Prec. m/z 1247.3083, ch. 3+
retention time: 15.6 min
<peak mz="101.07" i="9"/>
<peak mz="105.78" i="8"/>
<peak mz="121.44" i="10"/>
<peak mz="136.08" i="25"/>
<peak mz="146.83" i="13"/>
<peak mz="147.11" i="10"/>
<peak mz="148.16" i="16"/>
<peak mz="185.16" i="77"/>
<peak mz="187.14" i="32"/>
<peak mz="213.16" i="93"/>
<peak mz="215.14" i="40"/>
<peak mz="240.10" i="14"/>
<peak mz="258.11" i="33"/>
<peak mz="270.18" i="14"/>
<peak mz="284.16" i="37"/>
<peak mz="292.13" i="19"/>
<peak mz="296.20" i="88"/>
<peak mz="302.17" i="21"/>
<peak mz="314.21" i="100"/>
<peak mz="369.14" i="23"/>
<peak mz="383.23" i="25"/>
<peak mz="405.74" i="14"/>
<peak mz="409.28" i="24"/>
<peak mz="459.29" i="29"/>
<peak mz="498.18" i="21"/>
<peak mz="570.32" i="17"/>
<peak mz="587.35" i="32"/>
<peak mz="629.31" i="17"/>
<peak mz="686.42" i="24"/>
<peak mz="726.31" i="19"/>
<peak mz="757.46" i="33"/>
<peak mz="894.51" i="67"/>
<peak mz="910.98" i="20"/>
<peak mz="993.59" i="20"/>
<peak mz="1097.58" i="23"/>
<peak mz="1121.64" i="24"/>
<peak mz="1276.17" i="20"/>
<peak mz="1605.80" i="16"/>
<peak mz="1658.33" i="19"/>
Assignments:
mz,ion
101.07,imm. Q
136.08,imm. Y
147.11,y1
185.16,a2
187.14,int(IT-28)
213.16,b2
215.14,int(IT)
240.10,int(QE-18)
258.11,int(QE)
284.16,int(TLS-18)
292.13,int(YQ)
296.20,b3-18
302.17,int(TLS)
314.21,b3
409.28,b4-18
459.29,y4
570.32,y5-17
587.35,y5
686.42,y6
757.46,y7
894.51,y8
993.59,y9
1121.64,y10
Assignment: VITLSYQEQELQDFLLSQMSQHQVHAVQQLAK (good)
Elemental formula: C165H263N45O52S
Intensity explained: 76%
Backbone bonds with an ion: 10 of 31
Order not fixed by the main ion series: V1-I2, L4-H22, Q29-A31

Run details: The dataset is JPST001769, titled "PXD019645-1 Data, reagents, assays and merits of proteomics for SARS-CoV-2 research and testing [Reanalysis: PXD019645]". Cleaved with trypsin. The instrument was Orbitrap Fusion Lumos.